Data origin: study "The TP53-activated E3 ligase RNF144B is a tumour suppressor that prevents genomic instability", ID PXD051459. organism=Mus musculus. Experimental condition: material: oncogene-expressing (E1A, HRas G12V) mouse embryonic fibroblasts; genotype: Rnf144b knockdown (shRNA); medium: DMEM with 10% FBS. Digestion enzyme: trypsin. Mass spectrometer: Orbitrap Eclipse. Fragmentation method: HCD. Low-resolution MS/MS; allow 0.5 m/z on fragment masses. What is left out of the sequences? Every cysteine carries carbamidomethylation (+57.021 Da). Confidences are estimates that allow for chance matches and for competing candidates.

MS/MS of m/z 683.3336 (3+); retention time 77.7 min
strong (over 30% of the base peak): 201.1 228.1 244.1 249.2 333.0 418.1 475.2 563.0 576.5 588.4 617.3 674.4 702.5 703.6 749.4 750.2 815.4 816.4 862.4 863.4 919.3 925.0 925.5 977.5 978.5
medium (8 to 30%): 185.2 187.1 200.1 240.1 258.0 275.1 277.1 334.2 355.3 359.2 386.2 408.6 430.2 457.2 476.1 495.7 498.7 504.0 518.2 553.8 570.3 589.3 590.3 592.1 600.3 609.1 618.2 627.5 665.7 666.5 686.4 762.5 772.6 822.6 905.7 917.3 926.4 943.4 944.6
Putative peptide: (pyro)-QAQDHWLDQQLNIAEQK
Reliability: 99%
PTMs: cyclisation to pyroglutamate on the N-terminus | Error: +1.5 ppm | Matched intensity: 39% | Bonds covered: 9 of 16 | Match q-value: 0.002 | Taxon: Mus musculus | Precursor neutral mass: 2046.979 Da
Marked peaks:
mz,ion
275.1,y2
475.2,y4
588.4,y5
702.5,y6
815.4,y7
943.4,y8
749.4,b6
862.4,b7
977.5,b8
617.3,b10++
386.2,y3-H2O
457.2,y4-H2O
570.3,y5-H2O
476.1,y4 isotope
703.6,y6 isotope
816.4,y7 isotope
978.5,b8 isotope